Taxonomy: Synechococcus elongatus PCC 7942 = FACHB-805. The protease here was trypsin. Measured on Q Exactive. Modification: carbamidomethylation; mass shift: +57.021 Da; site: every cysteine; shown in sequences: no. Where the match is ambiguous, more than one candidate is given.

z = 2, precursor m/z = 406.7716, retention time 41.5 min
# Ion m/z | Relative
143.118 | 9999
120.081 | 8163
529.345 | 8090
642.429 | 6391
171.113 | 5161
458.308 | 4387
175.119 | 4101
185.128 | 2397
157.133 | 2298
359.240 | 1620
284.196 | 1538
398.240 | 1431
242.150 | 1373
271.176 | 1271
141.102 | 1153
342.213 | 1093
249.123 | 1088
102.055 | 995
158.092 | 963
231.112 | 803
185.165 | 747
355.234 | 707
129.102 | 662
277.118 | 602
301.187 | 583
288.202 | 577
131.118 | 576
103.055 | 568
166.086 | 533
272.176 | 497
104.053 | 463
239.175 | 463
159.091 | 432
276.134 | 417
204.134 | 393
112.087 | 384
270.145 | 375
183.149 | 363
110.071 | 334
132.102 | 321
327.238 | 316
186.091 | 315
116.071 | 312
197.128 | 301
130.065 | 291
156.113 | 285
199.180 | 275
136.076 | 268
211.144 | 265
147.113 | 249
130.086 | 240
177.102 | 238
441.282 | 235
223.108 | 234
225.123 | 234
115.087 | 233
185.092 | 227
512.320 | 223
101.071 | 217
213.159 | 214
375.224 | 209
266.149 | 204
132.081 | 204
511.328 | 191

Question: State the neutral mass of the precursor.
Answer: In daltons, 811.529, from (m/z − 1.00728) × 2.

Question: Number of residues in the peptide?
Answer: Peptide length = 8 residues.

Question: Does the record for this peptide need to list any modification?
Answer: No, none.

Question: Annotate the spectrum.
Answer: 143.118 (a2), 529.345 (y5), 642.429 (y6), 171.113 (b2), 458.308 (y4), 175.119 (y1), 185.128 (int. IA), 157.133 (int. IA-CO), 359.240 (y3), 284.196 (b3), 242.150 (int. AVA), 271.176 (y2-NH3), 342.213 (y3-NH3), 158.092 (y1-NH3), 185.165 (int. VI-CO), 355.234 (b4), 288.202 (y2), 112.087 (imm(R-NH3)), 327.238 (a4), 441.282 (y4-NH3), 512.320 (y5-NH3), 213.159 (int. VI)

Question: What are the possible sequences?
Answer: AVIAVALR (secure, 99%)

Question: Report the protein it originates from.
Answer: Putative OxPP cycle protein OpcA (opcA, Q54709), residues 433 to 440.

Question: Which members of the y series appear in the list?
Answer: y1, y2, y3, y4, y5 and y6.

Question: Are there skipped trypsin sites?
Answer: None were missed.

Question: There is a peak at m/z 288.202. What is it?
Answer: m/z 288.202 is assigned as y2, that is, the last 2 residues (LR), charge 1+.